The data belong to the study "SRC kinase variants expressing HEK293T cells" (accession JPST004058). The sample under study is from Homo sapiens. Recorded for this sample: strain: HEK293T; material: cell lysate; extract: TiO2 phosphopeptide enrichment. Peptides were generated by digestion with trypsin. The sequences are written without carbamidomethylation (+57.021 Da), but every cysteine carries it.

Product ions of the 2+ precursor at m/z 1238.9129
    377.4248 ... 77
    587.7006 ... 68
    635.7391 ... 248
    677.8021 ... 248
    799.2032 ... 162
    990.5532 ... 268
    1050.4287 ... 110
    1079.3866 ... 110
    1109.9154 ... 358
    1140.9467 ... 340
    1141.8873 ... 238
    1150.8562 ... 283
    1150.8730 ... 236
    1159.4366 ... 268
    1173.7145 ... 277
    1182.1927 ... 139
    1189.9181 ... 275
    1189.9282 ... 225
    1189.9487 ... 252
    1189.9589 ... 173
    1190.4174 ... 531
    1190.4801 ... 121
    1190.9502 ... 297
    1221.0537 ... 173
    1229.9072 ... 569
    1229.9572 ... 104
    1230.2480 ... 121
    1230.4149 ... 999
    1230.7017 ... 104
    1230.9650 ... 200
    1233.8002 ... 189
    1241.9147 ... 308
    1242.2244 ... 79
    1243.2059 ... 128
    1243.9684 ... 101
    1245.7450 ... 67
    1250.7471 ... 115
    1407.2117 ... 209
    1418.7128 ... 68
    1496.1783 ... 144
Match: EEEES(+79.97)DEDFAHHS(+79.97)DNEQNR (confidence 60%)
Assignments: 1079.3866 [y(8)] | 799.2032 [b(6)] | 635.7391 [y(10)-NH3^2] | 1189.9282 [precursor-H3PO4^2] | 1229.9072 [precursor-H2O^2] | 1230.4149 [precursor-NH3^2]